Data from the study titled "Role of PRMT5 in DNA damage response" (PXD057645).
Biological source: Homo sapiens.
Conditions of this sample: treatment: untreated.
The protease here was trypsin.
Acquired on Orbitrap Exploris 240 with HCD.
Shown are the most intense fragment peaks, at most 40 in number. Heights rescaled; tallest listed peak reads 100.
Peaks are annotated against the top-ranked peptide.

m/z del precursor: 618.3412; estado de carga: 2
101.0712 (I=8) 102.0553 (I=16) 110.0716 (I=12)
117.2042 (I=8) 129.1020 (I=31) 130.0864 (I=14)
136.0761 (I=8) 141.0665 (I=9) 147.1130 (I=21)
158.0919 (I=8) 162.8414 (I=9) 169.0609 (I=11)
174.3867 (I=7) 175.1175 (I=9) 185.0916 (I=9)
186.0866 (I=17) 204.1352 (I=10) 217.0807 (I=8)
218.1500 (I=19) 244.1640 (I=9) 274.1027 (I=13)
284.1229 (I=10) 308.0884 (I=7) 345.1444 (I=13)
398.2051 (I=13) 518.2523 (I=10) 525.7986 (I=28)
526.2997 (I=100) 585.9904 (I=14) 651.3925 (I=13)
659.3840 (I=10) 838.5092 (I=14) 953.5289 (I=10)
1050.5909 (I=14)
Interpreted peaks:
* 147.1130 = y1
* 218.1500 = y2
* 526.2997 = y5
* 838.5092 = y8
* 953.5289 = y9
* 1050.5909 = y10
* 525.7986 = y10^2
* 186.0866 = b2
* 129.1020 = y1-H2O
* 130.0864 = y1-NH3
* 169.0609 = b2-NH3
* 158.0919 = a2
* 284.1229 = internal-PDA
* 101.0712 = Imm-Q
Call: GQPDAKIPPNAK (prob. 99%)
Modifications: none
Elemental formula: C54H90N16O17
Explained intensity: 60%
Cleavages seen: 6 of 11
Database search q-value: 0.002
Protein: Peptidyl-prolyl cis-trans isomerase FKBP3 (FKBP3, Q00688)
Taxon: Homo sapiens
Precursor neutral mass: 1234.668 Da